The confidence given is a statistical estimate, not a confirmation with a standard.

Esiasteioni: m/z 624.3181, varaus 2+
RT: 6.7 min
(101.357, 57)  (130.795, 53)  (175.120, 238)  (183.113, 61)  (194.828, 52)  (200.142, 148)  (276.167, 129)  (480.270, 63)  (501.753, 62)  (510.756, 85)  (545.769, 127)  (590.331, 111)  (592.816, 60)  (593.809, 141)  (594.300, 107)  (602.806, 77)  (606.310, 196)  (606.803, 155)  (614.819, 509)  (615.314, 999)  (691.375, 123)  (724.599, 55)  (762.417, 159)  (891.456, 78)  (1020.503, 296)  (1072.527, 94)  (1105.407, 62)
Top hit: QVEEATGKETR (confidence 99%)
Monoisotopic mass: 1246.6153 Da; Precursor error: +5.0 ppm; Matched intensity: 56%; Backbone bonds with an ion: 7 of 10; Measured neutral mass: 1246.622 Da; Specificity: one end was not made by the enzyme
Annotated peaks:
(101.357, 57)(n/a)  (130.795, 53)(n/a)  (175.120, 238)(y_1)  (183.113, 61)(n/a)  (194.828, 52)(n/a)  (200.142, 148)(a_2)  (276.167, 129)(y_2)  (480.270, 63)(n/a)  (501.753, 62)(y_9-H2O^2+)  (510.756, 85)(y_9^2+)  (545.769, 127)(n/a)  (590.331, 111)(y_5)  (592.816, 60)(n/a)  (593.809, 141)(n/a)  (594.300, 107)(n/a)  (602.806, 77)(n/a)  (606.310, 196)(n/a)  (606.803, 155)(n/a)  (614.819, 509)(n/a)  (615.314, 999)(parent-H2O^2+)  (691.375, 123)(y_6)  (724.599, 55)(n/a)  (762.417, 159)(y_7)  (891.456, 78)(y_8)  (1020.503, 296)(y_9)  (1072.527, 94)(n/a)  (1105.407, 62)(n/a)

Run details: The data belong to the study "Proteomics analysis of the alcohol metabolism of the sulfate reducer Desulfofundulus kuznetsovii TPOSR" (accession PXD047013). The sample was obtained from Desulfofundulus sp. TPOSR. The study asks which enzymes a newly isolated thermophilic sulfate reducer uses to oxidise methanol, since its methyl transferase operon is incomplete. Cells were grown with sulfate and methanol, ethanol or lactate as electron donor, in medium with or without cobalt and vitamin B12, and whole-cell proteomes were compared by label-free quantification. Sample details: strain: TPOSR (DSM 110707); genome: GCF_011393055.1; material: cells; treatment: methanol (20 mM) as electron donor; time: mid-exponential phase. Cleavage enzyme: trypsin. Fragmentation: HCD; instrument: Orbitrap Exploris 480.